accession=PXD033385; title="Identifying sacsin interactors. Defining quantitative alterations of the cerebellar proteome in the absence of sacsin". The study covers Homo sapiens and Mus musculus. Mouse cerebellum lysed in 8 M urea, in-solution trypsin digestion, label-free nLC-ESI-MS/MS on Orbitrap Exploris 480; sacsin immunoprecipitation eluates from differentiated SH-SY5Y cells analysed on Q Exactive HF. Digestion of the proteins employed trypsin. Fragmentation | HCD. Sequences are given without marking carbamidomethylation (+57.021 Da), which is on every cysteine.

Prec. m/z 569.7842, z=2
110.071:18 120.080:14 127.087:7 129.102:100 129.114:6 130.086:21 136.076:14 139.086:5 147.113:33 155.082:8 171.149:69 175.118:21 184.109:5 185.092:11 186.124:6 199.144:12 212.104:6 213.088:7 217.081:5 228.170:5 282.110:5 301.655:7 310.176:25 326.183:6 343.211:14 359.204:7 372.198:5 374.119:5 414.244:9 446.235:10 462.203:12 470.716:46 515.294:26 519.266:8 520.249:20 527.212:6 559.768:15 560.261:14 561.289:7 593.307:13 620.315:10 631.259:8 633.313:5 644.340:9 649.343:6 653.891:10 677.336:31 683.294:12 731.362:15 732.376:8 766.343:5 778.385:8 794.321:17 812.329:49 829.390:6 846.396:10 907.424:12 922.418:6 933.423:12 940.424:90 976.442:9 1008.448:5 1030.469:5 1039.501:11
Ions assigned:
ion	m/z
y(1)-H2O	129.102
y(1)-NH3	130.086
Y immonium	136.076
y(1)	147.113
a(2)	171.149
b(2)	199.144
int(VK)	228.170
y(2)	310.176
int(EDE)	374.119
y(7)-NH3²⁺	462.203
y(7)²⁺	470.716
y(8)²⁺	520.249
y(5)	683.294
y(6)-H2O	794.321
y(6)	812.329
b(7)	829.390
y(7)-H2O	922.418
y(7)	940.424
y(8)	1039.501
Suggested sequence: VVKEDEEYK - confident
Chemical formula: C50H79N11O19 | Calculated monoisotopic mass: 1137.5554 Da | Precursor error: -1.3 ppm | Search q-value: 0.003 | Termini: one end was not made by the enzyme | Stretches of unproven order: D5-E7